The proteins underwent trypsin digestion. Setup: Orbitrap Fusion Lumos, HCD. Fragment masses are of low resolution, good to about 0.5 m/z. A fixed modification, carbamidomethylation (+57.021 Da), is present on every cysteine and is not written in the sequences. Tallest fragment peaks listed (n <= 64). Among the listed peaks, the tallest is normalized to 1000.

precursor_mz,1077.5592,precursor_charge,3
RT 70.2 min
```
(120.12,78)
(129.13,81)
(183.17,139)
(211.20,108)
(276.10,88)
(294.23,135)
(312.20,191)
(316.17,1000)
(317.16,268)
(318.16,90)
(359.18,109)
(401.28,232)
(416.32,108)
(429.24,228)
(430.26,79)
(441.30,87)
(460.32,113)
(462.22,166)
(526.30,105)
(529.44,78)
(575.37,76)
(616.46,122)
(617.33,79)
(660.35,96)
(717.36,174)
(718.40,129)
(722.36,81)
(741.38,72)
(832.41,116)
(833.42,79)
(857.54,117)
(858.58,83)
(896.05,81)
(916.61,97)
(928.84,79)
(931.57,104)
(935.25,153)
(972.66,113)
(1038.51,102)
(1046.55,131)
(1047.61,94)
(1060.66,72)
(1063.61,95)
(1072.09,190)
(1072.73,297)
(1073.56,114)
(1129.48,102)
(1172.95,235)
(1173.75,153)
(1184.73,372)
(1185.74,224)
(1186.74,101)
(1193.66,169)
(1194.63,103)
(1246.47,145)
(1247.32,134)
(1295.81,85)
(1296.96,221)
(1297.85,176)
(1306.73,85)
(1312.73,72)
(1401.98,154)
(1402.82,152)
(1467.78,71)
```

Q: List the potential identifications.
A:
  (pyro)-QGM(ox)LPLTFSNPVDYDKIQPDDKISLVGLK | almost certain, 99%

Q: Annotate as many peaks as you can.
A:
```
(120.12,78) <imm(F)>
(129.13,81) <y1-18>
(183.17,139) <?>
(211.20,108) <?>
(276.10,88) <?>
(294.23,135) <?>
(312.20,191) <?>
(316.17,1000) <b3>
(317.16,268) <?>
(318.16,90) <?>
(359.18,109) <?>
(401.28,232) <a4>
(416.32,108) <y4>
(429.24,228) <b4>
(430.26,79) <b4+i>
(441.30,87) <?>
(460.32,113) <?>
(462.22,166) <?>
(526.30,105) <b5>
(529.44,78) <y5>
(575.37,76) <?>
(616.46,122) <y6>
(617.33,79) <?>
(660.35,96) <?>
(717.36,174) <?>
(718.40,129) <?>
(722.36,81) <b7-18>
(741.38,72) <?>
(832.41,116) <?>
(833.42,79) <?>
(857.54,117) <y8>
(858.58,83) <y8+i>
(896.05,81) <?>
(916.61,97) <y16^2>
(928.84,79) <?>
(931.57,104) <?>
(935.25,153) <?>
(972.66,113) <y9>
(1038.51,102) <?>
(1046.55,131) <?>
(1047.61,94) <?>
(1060.66,72) <a10>
(1063.61,95) <?>
(1072.09,190) <y19^2>
(1072.73,297) <?>
(1073.56,114) <?>
(1129.48,102) <y20^2>
(1172.95,235) <y21^2>
(1173.75,153) <?>
(1184.73,372) <y11>
(1185.74,224) <y11+i>
(1186.74,101) <?>
(1193.66,169) <?>
(1194.63,103) <?>
(1246.47,145) <y22^2>
(1247.32,134) <?>
(1295.81,85) <y12-17>
(1296.96,221) <y23^2>
(1297.85,176) <?>
(1306.73,85) <?>
(1312.73,72) <y12>
(1401.98,154) <y25^2>
(1402.82,152) <?>
(1467.78,71) <?>
```

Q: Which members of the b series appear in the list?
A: b3, b4 and b5.

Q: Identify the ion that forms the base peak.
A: m/z 316.17 is assigned as b3, that is, the first 3 residues (QGM), charge 1+.

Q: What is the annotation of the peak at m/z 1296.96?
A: At m/z 1296.96 the ion is y23^2, which denotes the last 23 residues (TFSNPVDYDKIQPDDKISLVGLK), charge 2+.

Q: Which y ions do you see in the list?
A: y4, y5, y6, y8, y9, y11, y12, y16, y19, y20, y21, y22, y23 and y25.